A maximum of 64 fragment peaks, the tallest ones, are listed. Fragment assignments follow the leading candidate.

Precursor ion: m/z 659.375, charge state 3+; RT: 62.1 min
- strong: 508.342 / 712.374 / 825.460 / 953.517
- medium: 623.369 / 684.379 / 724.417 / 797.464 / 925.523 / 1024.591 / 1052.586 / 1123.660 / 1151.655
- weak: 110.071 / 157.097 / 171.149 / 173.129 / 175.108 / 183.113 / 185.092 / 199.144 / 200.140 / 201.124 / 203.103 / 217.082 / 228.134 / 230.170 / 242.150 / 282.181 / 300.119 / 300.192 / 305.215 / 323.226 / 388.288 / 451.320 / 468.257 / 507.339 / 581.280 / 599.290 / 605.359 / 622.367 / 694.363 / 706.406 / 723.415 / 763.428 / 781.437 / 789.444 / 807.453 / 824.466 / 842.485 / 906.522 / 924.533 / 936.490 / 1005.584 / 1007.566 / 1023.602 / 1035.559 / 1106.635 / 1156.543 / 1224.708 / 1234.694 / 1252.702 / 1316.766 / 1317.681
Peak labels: int(VV-CO) = 171.149; int(SL-CO) = 173.129; int(TT-CO) = 175.108; int(SL-H2O) = 183.113; int(TT-H2O) = 185.092; int(VV) = 199.144; int(QV-CO) = 200.140; int(SL) = 201.124; int(TT) = 203.103; int(TD) = 217.082; int(QV) = 228.134; int(IQ) = 242.150; int(VVT-H2O) = 282.181; int(VVT) = 300.192; whole tag = 305.215; y_1 = 451.320; b_9-H2O 2+ = 468.257; y_2 = 508.342; b_6-H2O = 581.280; b_6 = 599.290; y_3-H2O = 605.359; y_3 = 623.369; a_7 = 684.379; b_7-H2O = 694.363; y_4-H2O = 706.406; b_7 = 712.374; y_4 = 724.417; a_8 = 797.464; b_8-H2O = 807.453; b_8 = 825.460; y_6-H2O = 906.522; y_6 = 924.533; a_9 = 925.523; b_9-NH3 = 936.490; b_9 = 953.517; y_7-H2O = 1005.584; y_7 = 1023.602; a_10 = 1024.591; b_10-NH3 = 1035.559; b_10 = 1052.586; a_11 = 1123.660; b_11 = 1151.655; a_12 = 1224.708; b_12-H2O = 1234.694; b_12 = 1252.702
ID: RPNSGSLIQVVTTDGK(tmtpro)
Confidence: 99%
Matched intensity: 93%; Bond coverage: 10 of 15; Measured neutral mass: 1975.103 Da; Order not shown by the fragments: R1-S6

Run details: The analysed material came from Rattus norvegicus. Experimental condition: material: hippocampus; time: young adult (8 weeks old at start); tmt mix: ethanol gavage and water gavage rats; fraction: 1. Proteins were proteolysed with trypsin. Spectrometer: Q Exactive HF.